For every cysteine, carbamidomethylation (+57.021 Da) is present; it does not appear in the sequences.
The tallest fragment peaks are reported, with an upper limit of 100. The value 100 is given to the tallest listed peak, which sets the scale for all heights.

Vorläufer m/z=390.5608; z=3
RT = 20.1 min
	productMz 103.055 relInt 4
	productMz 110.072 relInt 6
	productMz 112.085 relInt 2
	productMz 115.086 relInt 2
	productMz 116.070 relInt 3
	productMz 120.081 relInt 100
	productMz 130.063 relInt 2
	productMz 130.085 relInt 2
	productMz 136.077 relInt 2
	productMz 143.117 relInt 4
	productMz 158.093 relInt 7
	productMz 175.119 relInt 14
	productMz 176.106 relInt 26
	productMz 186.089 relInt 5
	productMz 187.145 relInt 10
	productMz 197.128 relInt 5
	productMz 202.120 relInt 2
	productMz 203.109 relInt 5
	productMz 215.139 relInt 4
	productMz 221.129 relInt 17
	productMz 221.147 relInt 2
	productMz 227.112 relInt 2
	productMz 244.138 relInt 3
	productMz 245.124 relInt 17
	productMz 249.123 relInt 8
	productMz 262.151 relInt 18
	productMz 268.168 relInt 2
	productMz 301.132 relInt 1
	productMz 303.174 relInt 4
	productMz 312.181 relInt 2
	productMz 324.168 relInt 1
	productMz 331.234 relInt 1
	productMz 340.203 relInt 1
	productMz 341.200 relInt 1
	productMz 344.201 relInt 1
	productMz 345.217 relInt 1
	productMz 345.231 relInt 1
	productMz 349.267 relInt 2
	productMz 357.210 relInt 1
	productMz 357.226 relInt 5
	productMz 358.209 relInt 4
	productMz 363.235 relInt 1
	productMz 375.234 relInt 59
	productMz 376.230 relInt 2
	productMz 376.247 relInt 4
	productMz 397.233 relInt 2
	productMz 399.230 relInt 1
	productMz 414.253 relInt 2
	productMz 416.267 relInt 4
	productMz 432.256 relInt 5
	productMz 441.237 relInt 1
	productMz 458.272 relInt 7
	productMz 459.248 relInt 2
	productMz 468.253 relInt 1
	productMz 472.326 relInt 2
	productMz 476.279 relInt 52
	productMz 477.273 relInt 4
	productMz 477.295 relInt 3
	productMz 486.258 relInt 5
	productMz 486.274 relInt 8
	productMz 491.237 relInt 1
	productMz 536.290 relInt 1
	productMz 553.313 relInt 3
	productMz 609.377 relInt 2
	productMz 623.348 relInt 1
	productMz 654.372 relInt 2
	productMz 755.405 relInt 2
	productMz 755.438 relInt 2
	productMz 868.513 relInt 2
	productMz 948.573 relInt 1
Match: VTTLTTHAGIR
Confidence in the match: very high
PTMs: none
Error: +3.5 ppm
Intensity explained: 20%
Order not fixed by the main ion series: V1-T3, G9-I10
Interpreted peaks: 476.279 [y9-H2O^2] | 175.119 [y1] | 158.093 [y1-NH3] | 110.072 [immonium H] | 416.267 [y4] | 553.313 [y5] | 755.405 [y7] | 868.513 [y8] | 654.372 [y6] | 345.231 [y3] | 399.230 [y4-NH3] | 536.290 [y5-NH3]

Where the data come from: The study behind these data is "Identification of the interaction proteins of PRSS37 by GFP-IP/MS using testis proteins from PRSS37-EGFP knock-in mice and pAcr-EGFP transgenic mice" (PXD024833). Source species: Mus musculus. Experimental condition: material: testis; genotype: PRSS37-EGFP knock-in heterozygous; extract: anti-GFP immunoprecipitation. The enzyme used for digestion was trypsin. The instrument was TripleTOF 5600.